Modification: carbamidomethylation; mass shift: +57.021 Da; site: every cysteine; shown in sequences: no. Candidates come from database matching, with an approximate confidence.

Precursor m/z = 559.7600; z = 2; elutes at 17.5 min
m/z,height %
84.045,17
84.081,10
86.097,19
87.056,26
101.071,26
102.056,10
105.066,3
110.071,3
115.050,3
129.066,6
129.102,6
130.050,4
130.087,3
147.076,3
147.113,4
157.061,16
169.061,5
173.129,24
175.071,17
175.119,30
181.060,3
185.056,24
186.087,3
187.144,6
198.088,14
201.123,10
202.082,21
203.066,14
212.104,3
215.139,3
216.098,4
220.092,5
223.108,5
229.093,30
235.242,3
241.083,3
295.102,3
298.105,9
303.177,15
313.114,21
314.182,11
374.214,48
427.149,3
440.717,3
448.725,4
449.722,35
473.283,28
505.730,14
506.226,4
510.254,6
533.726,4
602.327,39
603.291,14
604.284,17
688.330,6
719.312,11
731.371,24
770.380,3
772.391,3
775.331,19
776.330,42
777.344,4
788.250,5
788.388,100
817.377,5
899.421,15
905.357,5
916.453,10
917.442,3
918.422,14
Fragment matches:
| m/z | ion |
|---|---|
| 84.045 | immonium E-H2O |
| 101.071 | immonium Q |
| 102.056 | immonium E |
| 175.071 | a2+ |
| 175.119 | y1+ |
| 185.056 | b2-H2O+ |
| 186.087 | internal QG |
| 198.088 | internal SQ-H2O |
| 203.066 | b2+ |
| 216.098 | internal SQ |
| 303.177 | y2+ |
| 313.114 | b3-H2O+ |
| 374.214 | y3+ |
| 449.722 | y8-H2O++ |
| 473.283 | y4+ |
| 602.327 | y5+ |
| 731.371 | y6+ |
| 770.380 | y7-H2O+ |
| 788.388 | y7+ |
| 899.421 | y8-NH3+ |
| 916.453 | y8+ |
Putative peptide: N[Deamidated]SQGEEVAQR [0.95]
Molecular formula: C43H71N15O20 | Matched intensity: 53% | Source protein: Lamin-B1 (LMNB1, P20700) | Taxon: Homo sapiens

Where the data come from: Species sampled: Homo sapiens. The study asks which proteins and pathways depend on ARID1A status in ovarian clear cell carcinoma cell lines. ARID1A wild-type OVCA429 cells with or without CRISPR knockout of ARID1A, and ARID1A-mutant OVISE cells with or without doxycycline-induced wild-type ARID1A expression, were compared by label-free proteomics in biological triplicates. Sample conditions: material: cultured cells; medium: RPMI 1640 with 10% fetal calf serum. Enzyme used for proteolysis: trypsin. The data were collected using HCD fragmentation.